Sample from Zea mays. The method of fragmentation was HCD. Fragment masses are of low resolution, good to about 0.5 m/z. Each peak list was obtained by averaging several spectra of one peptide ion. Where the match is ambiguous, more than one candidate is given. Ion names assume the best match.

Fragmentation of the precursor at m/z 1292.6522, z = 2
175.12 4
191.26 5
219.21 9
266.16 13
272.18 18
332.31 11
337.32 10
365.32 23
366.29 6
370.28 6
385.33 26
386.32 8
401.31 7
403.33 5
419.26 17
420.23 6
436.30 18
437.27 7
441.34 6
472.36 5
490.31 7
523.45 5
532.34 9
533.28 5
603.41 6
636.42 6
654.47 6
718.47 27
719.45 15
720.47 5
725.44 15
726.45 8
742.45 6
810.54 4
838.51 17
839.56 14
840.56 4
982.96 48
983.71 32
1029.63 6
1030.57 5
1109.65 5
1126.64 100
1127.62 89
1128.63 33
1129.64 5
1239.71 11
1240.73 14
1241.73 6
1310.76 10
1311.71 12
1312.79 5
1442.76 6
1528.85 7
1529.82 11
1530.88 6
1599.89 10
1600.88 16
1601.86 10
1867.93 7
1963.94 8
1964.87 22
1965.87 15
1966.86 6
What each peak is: y1 +R at 175.12; y2 +P at 272.18; y9 at 1029.63; y10 +P at 1126.64; y11 +L at 1239.71; y12 +A at 1310.76; y14 +SM at 1528.85; y15 +A at 1599.89; y19 at 1963.94; y19²⁺ at 982.96; b2 +AF at 219.21; b3 +L at 332.31; b4 +A at 403.33; b5 +S at 490.31; y10-NH3 at 1109.65; b5-H2O at 472.36; b6-H2O at 603.41; a2 at 191.26; y3 or b4-H2O at 385.33; y6 or b7 at 718.47; y10+i at 1127.62
Match: AFLASMPPAVASMALPPVDMSDLPR
Confidence in the match: 0.99
Other possibilities: none
Modified residues: none
Monoisotopic mass: 2583.2899 Da
Intensity explained: 48%